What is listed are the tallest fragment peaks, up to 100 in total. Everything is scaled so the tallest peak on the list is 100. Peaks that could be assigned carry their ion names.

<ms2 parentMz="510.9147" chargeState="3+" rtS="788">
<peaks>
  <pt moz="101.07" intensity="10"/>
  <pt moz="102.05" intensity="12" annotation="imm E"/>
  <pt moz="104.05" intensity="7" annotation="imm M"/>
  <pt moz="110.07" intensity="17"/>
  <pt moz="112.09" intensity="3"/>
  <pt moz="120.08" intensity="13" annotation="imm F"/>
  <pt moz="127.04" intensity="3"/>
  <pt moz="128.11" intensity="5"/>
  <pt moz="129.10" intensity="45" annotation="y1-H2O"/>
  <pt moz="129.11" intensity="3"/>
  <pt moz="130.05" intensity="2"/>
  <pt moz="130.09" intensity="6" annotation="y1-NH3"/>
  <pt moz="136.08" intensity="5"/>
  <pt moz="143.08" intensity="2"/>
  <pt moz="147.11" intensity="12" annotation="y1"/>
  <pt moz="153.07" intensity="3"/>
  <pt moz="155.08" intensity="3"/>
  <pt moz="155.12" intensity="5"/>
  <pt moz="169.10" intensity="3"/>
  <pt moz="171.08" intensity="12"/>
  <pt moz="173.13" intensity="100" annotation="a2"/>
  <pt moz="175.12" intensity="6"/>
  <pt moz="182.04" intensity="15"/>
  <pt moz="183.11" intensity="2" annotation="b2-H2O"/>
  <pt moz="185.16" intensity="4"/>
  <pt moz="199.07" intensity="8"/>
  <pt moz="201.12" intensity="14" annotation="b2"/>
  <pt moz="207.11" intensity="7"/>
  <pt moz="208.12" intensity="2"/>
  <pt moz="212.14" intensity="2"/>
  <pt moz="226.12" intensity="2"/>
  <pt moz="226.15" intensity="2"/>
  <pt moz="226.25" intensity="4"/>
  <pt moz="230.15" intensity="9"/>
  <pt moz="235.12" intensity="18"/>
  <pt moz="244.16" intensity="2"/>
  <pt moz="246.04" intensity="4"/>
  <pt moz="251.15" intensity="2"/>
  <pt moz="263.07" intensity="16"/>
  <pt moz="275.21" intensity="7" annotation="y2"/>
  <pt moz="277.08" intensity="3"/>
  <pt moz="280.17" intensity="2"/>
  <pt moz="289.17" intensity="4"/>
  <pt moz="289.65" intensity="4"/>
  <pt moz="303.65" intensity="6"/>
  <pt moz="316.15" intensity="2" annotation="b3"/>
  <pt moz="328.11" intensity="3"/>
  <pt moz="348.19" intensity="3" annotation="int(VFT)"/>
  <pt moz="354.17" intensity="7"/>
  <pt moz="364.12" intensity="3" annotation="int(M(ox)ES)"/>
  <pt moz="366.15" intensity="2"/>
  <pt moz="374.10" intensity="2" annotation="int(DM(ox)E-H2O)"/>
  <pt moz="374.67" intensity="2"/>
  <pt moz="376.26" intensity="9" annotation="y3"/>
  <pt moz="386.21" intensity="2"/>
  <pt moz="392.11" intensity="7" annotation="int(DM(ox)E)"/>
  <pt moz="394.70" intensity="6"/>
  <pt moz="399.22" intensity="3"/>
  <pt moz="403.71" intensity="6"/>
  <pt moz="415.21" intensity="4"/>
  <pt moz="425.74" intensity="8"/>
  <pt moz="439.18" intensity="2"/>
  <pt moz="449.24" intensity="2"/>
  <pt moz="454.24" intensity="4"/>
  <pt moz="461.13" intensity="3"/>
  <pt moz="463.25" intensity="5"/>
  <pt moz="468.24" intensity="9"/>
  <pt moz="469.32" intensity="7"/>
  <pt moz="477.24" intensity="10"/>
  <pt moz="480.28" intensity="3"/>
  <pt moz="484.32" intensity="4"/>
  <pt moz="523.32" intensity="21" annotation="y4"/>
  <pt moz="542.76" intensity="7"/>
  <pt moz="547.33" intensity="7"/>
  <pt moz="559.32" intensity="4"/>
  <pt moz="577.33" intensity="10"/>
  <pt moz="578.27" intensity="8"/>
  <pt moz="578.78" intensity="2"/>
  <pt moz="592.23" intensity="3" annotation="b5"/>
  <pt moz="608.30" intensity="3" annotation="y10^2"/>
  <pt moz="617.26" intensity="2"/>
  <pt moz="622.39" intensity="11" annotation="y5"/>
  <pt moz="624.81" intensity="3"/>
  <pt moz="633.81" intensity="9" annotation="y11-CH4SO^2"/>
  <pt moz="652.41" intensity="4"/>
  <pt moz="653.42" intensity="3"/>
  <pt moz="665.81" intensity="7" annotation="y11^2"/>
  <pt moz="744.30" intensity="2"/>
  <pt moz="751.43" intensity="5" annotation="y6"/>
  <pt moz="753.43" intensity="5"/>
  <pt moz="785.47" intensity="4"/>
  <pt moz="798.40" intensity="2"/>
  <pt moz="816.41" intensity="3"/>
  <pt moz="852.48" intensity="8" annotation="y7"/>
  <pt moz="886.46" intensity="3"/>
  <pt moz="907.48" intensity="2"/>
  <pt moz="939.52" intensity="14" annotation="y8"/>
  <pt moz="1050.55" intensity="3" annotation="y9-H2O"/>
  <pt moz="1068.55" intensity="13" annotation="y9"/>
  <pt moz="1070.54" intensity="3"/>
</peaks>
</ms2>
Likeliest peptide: TVDM(ox)ESTEVFTKK (prob. 99%)
Molecular formula: C65H107N15O25S; Calculated mass: 1529.7283 Da; Precursor mass error: -4.0 ppm; Explained intensity: 49%; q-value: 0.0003; Source protein: Alpha-S2-casein (CSN1S2, P02663); Species: Bos taurus; Precursor neutral mass: 1529.722 Da

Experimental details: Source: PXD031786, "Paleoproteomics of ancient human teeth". Biological source: Homo sapiens. The sample: material: ancient tooth. Digestion was done with trypsin. The instrument used was Orbitrap Exploris 480.